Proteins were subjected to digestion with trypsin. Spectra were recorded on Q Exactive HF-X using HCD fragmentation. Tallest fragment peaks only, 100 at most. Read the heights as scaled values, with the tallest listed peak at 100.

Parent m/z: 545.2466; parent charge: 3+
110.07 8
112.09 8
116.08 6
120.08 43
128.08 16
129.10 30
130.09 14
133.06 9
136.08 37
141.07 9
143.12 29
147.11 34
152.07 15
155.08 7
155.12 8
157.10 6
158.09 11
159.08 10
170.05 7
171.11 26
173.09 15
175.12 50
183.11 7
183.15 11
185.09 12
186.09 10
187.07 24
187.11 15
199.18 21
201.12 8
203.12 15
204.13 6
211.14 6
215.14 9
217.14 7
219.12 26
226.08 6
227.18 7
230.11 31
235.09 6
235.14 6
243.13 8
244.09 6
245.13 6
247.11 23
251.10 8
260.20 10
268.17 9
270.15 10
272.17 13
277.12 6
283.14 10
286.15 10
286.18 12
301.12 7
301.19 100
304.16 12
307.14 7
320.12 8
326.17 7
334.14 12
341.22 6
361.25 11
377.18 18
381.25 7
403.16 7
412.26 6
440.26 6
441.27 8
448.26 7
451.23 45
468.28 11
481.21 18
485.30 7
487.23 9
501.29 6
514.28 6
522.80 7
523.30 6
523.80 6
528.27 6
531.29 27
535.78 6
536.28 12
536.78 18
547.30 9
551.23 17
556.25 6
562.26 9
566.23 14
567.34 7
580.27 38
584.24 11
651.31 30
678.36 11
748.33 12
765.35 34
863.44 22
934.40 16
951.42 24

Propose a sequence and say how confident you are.
1) M[Oxidation]VSSYVGENAEFER - 0.99

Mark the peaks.
175.12 -> y1+, 304.16 -> y2+, 451.23 -> y3+, 580.27 -> y4+, 651.31 -> y5+, 765.35 -> y6+, 951.42 -> y8+, 247.11 -> b2+, 334.14 -> b3+, 584.24 -> b5+, 158.09 -> y1-NH3+, 562.26 -> y4-H2O+, 748.33 -> y6-NH3+, 934.40 -> y8-NH3+, 183.11 -> b2-CH4SO+, 403.16 -> b4-H2O+, 566.23 -> b5-H2O+, 219.12 -> a2+, 556.25 -> a5+, 301.12 -> internal-GEN, 112.09 -> R-NH3 immonium, 120.08 -> F immonium, 136.08 -> Y immonium

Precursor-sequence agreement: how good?
With a calculated m/z of 545.2436, the error comes to +5.5 ppm.

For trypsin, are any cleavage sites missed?
Zero.